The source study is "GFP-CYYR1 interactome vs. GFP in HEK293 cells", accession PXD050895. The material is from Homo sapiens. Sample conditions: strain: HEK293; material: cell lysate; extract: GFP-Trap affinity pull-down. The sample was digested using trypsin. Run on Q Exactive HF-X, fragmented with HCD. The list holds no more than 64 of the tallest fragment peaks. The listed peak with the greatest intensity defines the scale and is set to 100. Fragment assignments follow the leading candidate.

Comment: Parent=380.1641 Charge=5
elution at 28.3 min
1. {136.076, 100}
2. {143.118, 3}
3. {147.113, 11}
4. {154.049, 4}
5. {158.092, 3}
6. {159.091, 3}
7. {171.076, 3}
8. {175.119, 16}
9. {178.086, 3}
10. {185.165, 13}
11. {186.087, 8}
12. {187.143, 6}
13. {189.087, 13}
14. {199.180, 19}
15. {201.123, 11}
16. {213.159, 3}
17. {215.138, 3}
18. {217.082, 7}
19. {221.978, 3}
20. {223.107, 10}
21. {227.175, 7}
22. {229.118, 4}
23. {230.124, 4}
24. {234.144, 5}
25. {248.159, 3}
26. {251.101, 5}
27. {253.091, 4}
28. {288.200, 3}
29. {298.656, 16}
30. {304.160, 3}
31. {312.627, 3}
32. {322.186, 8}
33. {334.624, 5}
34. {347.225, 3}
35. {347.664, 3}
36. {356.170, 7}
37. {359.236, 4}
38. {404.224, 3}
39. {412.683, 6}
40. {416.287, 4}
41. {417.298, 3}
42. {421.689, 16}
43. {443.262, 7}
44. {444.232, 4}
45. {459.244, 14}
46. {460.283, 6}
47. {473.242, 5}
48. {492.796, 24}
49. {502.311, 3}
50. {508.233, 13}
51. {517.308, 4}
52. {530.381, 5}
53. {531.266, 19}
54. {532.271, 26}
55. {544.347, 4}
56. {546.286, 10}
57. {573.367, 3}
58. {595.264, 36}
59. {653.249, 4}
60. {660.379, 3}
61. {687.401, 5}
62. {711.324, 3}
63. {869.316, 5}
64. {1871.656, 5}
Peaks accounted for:
y1 +R	175.119
y2 +F	322.186
y3 +H	459.244
y3^2	230.124
y4^2 +H	298.656
y5 +D	711.324
y5^2	356.170
y6^2 +M	421.689
b2 +SE	217.082
b8	869.316
y1-NH3	158.092
y6-H2O^2	412.683
a2	189.087
Peptide: SEEAHAEDSVMDHHFR
Assignment confidence: confident, 99%
Chemical formula: C78H113N25O29S | Monoisotopic mass: 1895.7857 Da | Precursor error: -0.8 ppm | Matched intensity: 21% | Cleavages seen: 8 of 15 | Source protein: SERPINE1 mRNA-binding protein 1 (SERBP1, Q8NC51) | Taxon: Homo sapiens